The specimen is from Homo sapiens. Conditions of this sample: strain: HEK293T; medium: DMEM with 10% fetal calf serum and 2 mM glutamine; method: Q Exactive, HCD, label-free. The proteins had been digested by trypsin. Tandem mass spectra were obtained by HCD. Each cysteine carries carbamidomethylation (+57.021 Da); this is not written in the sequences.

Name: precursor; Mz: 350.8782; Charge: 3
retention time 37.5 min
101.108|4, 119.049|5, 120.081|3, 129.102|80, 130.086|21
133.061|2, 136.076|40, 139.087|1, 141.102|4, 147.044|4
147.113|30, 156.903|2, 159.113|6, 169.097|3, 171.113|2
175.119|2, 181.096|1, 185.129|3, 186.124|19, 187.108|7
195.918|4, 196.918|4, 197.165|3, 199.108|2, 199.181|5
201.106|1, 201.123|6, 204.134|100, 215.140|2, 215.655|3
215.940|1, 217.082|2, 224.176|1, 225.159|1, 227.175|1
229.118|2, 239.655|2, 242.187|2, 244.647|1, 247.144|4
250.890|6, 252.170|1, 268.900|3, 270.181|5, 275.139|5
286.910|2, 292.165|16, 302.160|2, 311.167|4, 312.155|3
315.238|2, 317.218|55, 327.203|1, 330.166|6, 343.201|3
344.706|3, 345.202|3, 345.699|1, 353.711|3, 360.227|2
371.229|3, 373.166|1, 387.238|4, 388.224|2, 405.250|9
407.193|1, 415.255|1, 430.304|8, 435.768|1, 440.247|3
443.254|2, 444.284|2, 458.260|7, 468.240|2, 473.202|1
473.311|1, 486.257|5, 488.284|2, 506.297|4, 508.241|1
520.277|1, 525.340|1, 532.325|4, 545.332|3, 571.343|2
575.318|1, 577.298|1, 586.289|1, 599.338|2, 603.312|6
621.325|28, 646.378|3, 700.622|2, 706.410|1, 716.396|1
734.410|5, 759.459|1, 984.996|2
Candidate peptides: {"YKITDIIGK": 0.99}
PTMs: none
Theoretical neutral mass: 1049.6121 Da
Precursor error: +0.6 ppm
Share of listed intensity explained: 81%
Protein's organism: Homo sapiens
Fragment assignments: y1 (147.11), y2 (204.13), y3 (317.22), y3(2+) (159.11), y4 (430.30), y4(2+) (215.66), y5 (545.33), y6 (646.38), y7 (759.46), y8(2+) (444.28), b2 (292.17), b3 (405.25), b4 (506.30), b5 (621.33), b5(2+) (311.17), b6 (734.41), y1-H2O (129.10), y1-NH3 (130.09), y2-H2O (186.12), y2-NH3 (187.11), y7-H2O(2+) (371.23), y8-NH3(2+) (435.77), b2-NH3 (275.14), b3-H2O (387.24), b3-NH3 (388.22), b4-H2O (488.28), b4-H2O(2+) (244.65), b5-H2O (603.31), b5-H2O(2+) (302.16), b6-H2O (716.40), a6 (706.41), prec-NH3(3+) (345.20), internal-IG (171.11), internal-II-CO (199.18), internal-DI-CO (201.12), internal-IT (215.14), internal-TD (217.08), internal-II (227.18), internal-DI (229.12), internal-KI (242.19), internal-ITD-H2O (312.16), internal-ITD (330.17), internal-KITD (458.26), immonium K (101.11), immonium Y (136.08)